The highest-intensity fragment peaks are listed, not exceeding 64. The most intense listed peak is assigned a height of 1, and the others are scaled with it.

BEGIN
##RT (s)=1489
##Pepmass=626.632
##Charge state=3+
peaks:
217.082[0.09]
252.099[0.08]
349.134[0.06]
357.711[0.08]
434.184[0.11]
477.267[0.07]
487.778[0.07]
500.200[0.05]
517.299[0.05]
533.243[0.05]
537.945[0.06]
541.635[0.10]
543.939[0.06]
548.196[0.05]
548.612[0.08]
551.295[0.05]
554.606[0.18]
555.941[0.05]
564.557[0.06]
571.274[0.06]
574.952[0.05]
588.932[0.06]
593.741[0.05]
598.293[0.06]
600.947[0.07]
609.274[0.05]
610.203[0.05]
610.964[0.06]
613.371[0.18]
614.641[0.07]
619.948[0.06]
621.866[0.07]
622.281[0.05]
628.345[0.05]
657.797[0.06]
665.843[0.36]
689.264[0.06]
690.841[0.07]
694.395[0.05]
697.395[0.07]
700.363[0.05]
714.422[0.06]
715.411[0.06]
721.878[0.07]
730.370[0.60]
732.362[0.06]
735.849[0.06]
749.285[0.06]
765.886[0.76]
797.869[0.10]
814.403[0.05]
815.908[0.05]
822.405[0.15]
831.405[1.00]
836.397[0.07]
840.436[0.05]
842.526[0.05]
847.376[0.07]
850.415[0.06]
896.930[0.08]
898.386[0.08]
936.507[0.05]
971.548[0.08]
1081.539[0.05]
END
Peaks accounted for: 613.371 (y5), 714.422 (y6), 357.711 (y6^2), 842.526 (y7), 971.548 (y8), 665.843 (y11^2), 730.370 (y12^2), 765.886 (y13^2), 831.405 (y14^2), 554.606 (y14^3), 217.082 (b2), 548.196 (b5), 697.395 (y6-NH3), 477.267 (y8-H2O^2), 822.405 (y14-H2O^2)
ID: SEMAETEEEKTPLQQK
Confidence in the match: 0.99
Modifications: none | Share of listed intensity explained: 55% | Cleavages seen: 8 of 15 | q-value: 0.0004

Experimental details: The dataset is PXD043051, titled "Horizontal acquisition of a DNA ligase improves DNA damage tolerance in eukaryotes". The origin of the sample is Adineta vaga. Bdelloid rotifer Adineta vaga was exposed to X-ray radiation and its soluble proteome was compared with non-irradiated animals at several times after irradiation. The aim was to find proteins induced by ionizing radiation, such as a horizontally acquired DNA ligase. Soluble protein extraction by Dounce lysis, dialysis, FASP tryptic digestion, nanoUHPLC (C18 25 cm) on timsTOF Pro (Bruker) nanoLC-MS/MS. The sample: material: whole animal soluble protein extract. The protease used was trypsin. Mass spectrometer: timsTOF Pro.